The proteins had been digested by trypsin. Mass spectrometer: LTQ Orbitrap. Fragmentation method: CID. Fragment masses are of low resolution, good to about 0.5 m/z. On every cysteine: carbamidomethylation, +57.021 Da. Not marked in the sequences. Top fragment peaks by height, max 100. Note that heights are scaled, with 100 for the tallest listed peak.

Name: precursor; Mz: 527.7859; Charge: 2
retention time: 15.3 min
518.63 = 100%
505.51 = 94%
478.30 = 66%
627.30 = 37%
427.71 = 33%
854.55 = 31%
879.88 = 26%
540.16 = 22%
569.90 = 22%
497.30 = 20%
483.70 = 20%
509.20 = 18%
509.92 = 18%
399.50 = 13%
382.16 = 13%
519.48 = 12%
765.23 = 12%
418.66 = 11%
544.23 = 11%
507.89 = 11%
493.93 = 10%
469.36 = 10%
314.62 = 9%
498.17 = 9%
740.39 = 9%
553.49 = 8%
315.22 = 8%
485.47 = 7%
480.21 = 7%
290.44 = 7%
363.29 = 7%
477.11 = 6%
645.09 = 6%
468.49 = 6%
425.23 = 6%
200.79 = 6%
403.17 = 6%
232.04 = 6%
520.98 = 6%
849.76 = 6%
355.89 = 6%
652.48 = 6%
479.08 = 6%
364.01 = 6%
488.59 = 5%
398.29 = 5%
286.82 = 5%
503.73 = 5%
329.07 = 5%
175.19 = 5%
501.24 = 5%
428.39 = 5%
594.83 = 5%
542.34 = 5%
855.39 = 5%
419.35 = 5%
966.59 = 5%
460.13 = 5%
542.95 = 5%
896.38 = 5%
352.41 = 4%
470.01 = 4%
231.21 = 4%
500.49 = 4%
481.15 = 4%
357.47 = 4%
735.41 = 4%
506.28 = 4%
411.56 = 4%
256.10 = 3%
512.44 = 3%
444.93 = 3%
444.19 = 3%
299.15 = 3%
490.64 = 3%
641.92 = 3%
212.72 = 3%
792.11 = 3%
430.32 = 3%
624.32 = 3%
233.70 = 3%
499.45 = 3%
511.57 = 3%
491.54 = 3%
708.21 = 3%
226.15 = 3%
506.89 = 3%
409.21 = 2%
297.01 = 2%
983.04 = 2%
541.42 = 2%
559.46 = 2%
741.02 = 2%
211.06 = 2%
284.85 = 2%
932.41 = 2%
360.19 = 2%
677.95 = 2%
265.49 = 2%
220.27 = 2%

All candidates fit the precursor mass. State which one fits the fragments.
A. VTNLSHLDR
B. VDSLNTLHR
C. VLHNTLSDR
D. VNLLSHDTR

Choose A, VTNLSHLDR.

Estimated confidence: 0.99
Fragment matches: 175.19: y1+ | 403.17: y3+ | 540.16: y4+ | 627.30: y5+ | 314.62: y5++ | 740.39: y6+ | 854.55: y7+ | 427.71: y7++ | 478.30: y8++ | 315.22: b3+ | 765.23: b7+ | 418.66: y7-H2O++ | 469.36: y8-H2O++ | 497.30: b5-H2O+ | 518.63: p-H2O++ | 498.17: b5-H2O+ iso1 | 855.39: y7+ iso1